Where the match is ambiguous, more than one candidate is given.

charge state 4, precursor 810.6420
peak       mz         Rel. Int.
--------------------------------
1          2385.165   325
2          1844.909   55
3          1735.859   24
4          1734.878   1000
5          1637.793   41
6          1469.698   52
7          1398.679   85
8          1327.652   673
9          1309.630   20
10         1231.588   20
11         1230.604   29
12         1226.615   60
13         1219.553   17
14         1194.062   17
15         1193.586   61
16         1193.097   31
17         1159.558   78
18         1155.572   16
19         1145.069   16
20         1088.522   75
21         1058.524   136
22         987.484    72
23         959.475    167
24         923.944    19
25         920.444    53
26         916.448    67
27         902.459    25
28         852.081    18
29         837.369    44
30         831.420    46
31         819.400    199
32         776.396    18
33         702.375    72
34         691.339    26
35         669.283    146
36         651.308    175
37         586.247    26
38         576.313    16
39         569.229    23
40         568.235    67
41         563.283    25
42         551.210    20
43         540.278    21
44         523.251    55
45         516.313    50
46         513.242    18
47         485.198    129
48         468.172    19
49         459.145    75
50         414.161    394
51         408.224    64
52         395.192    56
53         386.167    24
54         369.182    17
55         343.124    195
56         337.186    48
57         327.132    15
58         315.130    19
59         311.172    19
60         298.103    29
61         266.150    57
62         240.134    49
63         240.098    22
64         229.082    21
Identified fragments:
mz,ion
1734.88,y19
1327.65,y14
414.16,b4
2385.17,y25
819.40,y18++
343.12,b3
651.31,int PPAEQQ
959.48,y10
669.28,b7-H2O
485.20,b5
1398.68,y15
1159.56,y12
1088.52,y11
702.38,y7
987.48,y21-NH3++
568.24,b6-H2O
408.22,int PPAAA
266.15,int PAP
395.19,int PPAE
1844.91,y20-H2O
523.25,int PPAEQ
1469.70,y16
516.31,y5
240.13,int PAA
337.19,int APPA
831.42,y8
837.37,b9-H2O
1637.79,y18
1193.10,y25++
1230.60,y13
586.25,b6
691.34,y15-NH3++
563.28,int PAPPAE
902.46,y9
386.17,a4
569.23,b6-NH3
229.08,b2
1309.63,y14-H2O
468.17,b5-NH3
311.17,int PAAA
315.13,a3
Call: [+42.0106]-ADNAATTPAPPAEQQPPAAAPAAEGAEGEGPSKK 99%
Formula: C137H215N39O52
Calculated monoisotopic mass: 3238.5378 Da
Precursor mass error: +0.3 ppm
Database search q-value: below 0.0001
Protein: Aspartate--tRNA ligase, cytoplasmic (SMACR_00193, A0A8S9A0Y6)
Location: 2-35
Neutral mass: 3238.539 Da
Order not shown by the fragments: A1-D2, T7-A9, P10-Q15, P17-A18, G28-E29, G30-K34

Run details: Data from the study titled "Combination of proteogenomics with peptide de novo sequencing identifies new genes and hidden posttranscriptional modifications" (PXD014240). Organism: Sordaria macrospora. Sample details: strain: R19027 (wild type); genotype: wild type; genome: PRJNA391581; material: mycelium; time: 7 days; medium: BMM liquid medium; method: trypsin digestion, pH 8. The peptides result from digestion with trypsin.